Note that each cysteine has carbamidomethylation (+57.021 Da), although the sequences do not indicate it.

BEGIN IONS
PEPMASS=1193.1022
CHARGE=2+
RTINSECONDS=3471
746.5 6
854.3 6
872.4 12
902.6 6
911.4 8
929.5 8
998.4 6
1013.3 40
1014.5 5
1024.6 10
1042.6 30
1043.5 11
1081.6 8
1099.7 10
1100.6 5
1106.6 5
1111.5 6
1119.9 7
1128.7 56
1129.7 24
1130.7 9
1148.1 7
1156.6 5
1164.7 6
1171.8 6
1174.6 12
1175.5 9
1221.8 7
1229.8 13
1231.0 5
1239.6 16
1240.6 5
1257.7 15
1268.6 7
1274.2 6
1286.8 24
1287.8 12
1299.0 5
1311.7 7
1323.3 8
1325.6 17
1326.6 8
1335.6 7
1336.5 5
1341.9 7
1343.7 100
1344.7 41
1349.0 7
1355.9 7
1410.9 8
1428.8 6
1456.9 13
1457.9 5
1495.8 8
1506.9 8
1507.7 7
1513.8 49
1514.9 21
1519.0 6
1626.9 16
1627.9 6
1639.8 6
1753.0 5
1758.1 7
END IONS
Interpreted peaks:
746.5	y7
902.6	y9 +GV
1128.7	y11 +PE
1229.8	y12 +T
1286.8	y13 +G
1343.7	y14 +G
1456.9	y15 +I
1513.8	y16 +G
1626.9	y17 +L
1758.1	y18 +M
872.4	b9
929.5	b10 +G
1042.6	b11 +I
1099.7	b12 +G
1156.6	b13 +G
1257.7	b14 +T
1639.8	b18
1753.0	b19 +I
1268.6	y13-H2O
1495.8	y16-H2O
854.3	b9-H2O
911.4	b10-H2O
1024.6	b11-H2O
1081.6	b12-H2O
1239.6	b14-H2O
1043.5	b11 isotope
1129.7	y11 isotope
1231.0	y12 isotope
1240.6	b14-H2O isotope
1287.8	y13 isotope
1344.7	y14 isotope
1457.9	y15 isotope
1514.9	y16 isotope
1627.9	y17 isotope
Sequence: AGGPVDMMLGIGGTPEGVIAACALK (prob. 0.99)
Modified residues: only the fixed ones
Bond coverage: 11 of 24
Precursor neutral mass: 2384.190 Da

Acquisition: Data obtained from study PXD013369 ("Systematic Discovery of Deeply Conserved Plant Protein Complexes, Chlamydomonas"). The material is from Chlamydomonas reinhardtii. Protease: trypsin. The experiment used CID for fragmentation. Fragments were measured at unit resolution, so match them within 0.5 m/z.